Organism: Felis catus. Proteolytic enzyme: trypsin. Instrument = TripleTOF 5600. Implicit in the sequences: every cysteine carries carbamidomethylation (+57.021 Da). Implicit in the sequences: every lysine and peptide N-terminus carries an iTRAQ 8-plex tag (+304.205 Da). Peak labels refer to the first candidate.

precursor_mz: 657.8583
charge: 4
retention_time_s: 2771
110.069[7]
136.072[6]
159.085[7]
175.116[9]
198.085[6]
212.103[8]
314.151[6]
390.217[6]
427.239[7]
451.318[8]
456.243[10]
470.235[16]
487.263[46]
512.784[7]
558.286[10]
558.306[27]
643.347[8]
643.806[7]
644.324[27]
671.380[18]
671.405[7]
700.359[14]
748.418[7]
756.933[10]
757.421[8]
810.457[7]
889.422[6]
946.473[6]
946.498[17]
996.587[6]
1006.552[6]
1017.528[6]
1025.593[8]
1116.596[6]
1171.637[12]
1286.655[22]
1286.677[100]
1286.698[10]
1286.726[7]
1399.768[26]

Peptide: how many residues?
The peptide is 22 residues long.

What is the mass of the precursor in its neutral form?
The expression (m/z − 1.00728) × 4 evaluates to 2627.404 Da.

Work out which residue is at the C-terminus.
Arginine (R).

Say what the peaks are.
mz,ion
175.116,y1 +R
390.217,y4 +GGT
487.263,y5 +P
558.306,y6 +A
671.380,y7 +L
946.473,y10 +GSM
1017.528,y11 +A
1116.596,y12 +V
810.457,b4
456.243,b5 2+ +T
512.784,b6 2+ +L
1171.637,b7 +F
1286.677,b8 +D
1399.768,b9 +I
756.933,b10 2+ +L
470.235,y5-NH3
1006.552,b6-H2O
748.418,b10-NH3 2+
212.103,int(PGG)

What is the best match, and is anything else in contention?
RYADTLFDILVAGSMLAPGGTR
Certainty: 0.99